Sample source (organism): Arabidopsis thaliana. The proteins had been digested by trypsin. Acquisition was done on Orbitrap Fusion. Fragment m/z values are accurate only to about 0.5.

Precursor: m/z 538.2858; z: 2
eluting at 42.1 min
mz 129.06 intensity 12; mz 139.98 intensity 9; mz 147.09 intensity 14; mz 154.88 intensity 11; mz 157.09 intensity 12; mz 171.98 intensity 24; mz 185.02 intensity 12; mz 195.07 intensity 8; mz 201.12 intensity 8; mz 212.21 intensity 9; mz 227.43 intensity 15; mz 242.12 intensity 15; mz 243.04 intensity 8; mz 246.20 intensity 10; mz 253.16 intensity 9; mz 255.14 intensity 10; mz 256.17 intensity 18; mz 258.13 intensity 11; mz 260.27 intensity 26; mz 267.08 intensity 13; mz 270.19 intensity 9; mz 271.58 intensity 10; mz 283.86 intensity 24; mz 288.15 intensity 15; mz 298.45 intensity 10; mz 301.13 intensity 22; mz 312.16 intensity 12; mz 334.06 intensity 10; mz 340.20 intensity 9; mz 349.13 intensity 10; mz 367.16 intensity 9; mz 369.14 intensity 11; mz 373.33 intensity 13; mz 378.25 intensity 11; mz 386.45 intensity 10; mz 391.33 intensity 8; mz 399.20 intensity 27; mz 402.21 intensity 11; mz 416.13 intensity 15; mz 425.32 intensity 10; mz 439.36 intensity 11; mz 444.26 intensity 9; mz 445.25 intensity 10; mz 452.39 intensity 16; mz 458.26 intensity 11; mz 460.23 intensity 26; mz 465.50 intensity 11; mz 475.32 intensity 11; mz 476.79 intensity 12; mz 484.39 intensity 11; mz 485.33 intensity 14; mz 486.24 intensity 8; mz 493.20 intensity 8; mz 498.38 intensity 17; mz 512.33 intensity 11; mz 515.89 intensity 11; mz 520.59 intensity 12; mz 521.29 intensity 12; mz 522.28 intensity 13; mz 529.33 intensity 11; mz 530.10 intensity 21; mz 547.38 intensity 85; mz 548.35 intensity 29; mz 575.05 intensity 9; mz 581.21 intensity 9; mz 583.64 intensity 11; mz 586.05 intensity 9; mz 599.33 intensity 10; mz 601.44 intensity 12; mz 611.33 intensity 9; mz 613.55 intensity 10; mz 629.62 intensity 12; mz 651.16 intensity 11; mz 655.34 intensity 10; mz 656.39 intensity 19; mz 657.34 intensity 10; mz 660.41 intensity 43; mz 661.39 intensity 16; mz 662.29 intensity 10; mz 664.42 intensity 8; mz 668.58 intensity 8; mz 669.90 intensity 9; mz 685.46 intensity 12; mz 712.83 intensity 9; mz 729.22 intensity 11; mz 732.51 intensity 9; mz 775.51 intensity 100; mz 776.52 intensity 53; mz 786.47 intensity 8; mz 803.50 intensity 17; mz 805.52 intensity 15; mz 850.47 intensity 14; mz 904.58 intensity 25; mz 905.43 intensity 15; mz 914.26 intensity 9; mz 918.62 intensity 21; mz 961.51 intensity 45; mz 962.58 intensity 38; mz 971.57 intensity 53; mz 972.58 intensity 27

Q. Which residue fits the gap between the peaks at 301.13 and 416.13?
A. The spacing of 115.00 matches aspartate (D), whose residue mass is 115.03.

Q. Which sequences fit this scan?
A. NGEDISSILK
How sure: high, 99%
Other candidates: none in contention

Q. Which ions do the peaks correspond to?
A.
| m/z | ion |
|---|---|
| 775.51 | y7 |
| 547.38 | y5 |
| 776.52 | y7+i |
| 961.51 | y9 |
| 660.41 | y6 |
| 548.35 | y5+i |
| 399.20 | b4-NH3 |
| 260.27 | y2 |
| 460.23 | y4 |
| 904.58 | y8 |
| 301.13 | b3 |
| 661.39 | y6+i |
| 905.43 | y8+i |
| 416.13 | b4 |
| 147.09 | y1 |
| 373.33 | y3 |

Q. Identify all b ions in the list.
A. b3 and b4.

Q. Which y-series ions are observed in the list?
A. y1, y2, y3, y4, y5, y6, y7, y8 and y9.

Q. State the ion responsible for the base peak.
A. The peak at m/z 775.51 is y7: the last 7 residues (DISSILK), charge 1+.

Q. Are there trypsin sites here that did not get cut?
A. No missed cleavages.